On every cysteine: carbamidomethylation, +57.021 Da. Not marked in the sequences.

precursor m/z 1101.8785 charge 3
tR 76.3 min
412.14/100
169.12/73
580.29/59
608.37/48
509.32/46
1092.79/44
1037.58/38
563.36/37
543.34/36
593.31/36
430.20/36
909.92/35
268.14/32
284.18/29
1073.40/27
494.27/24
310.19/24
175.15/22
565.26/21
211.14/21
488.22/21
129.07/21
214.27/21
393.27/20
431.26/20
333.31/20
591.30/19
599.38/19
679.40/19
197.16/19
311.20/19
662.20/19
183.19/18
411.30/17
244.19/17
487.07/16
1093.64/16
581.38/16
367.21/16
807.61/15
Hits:
  [-17.0265]-QSVNPVAPGEPIVTLPGNTTTYEDKTTEAYK - possible
What each peak is:
412.14/100 = b4
169.12/73 = ?
580.29/59 = ?
608.37/48 = b6
509.32/46 = b5
1092.79/44 = ?
1037.58/38 = ?
563.36/37 = ?
543.34/36 = ?
593.31/36 = ?
430.20/36 = ?
909.92/35 = y16^2+
268.14/32 = ?
284.18/29 = ?
1073.40/27 = ?
494.27/24 = ?
310.19/24 = y2
175.15/22 = ?
565.26/21 = ?
211.14/21 = ?
488.22/21 = ?
129.07/21 = y1-H2O
214.27/21 = ?
393.27/20 = ?
431.26/20 = ?
333.31/20 = ?
591.30/19 = b6-NH3
599.38/19 = ?
679.40/19 = b7
197.16/19 = ?
311.20/19 = ?
662.20/19 = b7-NH3
183.19/18 = ?
411.30/17 = ?
244.19/17 = ?
487.07/16 = ?
1093.64/16 = ?
581.38/16 = ?
367.21/16 = ?
807.61/15 = ?

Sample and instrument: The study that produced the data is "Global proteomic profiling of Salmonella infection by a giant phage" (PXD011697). The sample material stems from Salmonella phage SPN3US. Sample conditions: material: cells; medium: M9CA medium with glucose. Digestion: trypsin. The instrument was Orbitrap Fusion Lumos. The fragment scans are low resolution (about ±0.5 m/z).